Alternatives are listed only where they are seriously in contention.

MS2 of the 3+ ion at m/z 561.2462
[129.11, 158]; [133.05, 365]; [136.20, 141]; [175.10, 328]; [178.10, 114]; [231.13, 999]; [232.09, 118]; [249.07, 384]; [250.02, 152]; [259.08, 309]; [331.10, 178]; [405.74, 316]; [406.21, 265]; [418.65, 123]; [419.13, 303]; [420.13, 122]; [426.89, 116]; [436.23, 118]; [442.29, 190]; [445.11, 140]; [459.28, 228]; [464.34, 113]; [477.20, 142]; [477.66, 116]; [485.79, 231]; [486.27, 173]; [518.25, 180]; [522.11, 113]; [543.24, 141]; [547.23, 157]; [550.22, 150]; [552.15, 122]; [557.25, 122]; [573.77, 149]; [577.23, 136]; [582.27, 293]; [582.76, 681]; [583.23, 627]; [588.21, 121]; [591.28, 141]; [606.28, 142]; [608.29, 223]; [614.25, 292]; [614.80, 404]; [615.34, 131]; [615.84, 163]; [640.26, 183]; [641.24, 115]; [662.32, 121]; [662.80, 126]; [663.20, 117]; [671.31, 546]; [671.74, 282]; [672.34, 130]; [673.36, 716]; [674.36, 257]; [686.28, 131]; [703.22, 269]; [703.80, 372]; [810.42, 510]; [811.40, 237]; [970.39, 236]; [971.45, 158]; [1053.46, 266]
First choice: EFC[+57.0215]QM[+15.9949]C[+57.0215]HLTQGVR (confidence 0.99)
PTMs: carbamidomethylation on C3, oxidation on M5 and carbamidomethylation on C6 | Molecular formula: C68H108N22O22S3 | Precursor mass error: -0.2 ppm | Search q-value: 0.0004 | Protein match: Inositol-1-monophosphatase (Tery_0756, Q117Z0) | Protein positions: 175-187 | Taxon: Trichodesmium erythraeum | Observed mass: 1680.717 Da | Order taken from the database: E1-F2, C3-M5, L8-T9, G11-V12
Assigned peaks:
175.10	y1
331.10	y3
459.28	y4
673.36	y6
810.42	y7
405.74	y7^2
970.39	y8
485.79	y8^2
703.80	y11^2
543.24	y5-NH3
259.08	b2-H2O
419.13	b3-H2O
249.07	a2
674.36	y6 13C
811.40	y7 13C
971.45	y8 13C

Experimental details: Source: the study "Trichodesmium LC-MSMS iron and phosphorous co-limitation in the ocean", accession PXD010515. The sample under study is from Trichodesmium erythraeum IMS101. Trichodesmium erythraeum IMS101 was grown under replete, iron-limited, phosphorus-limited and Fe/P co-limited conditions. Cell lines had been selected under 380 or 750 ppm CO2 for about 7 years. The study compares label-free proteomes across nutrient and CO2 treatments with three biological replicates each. Sample details: strain: IMS101. Enzyme: trypsin. Acquired on Orbitrap Fusion. Low-resolution MS/MS; allow 0.5 m/z on fragment masses.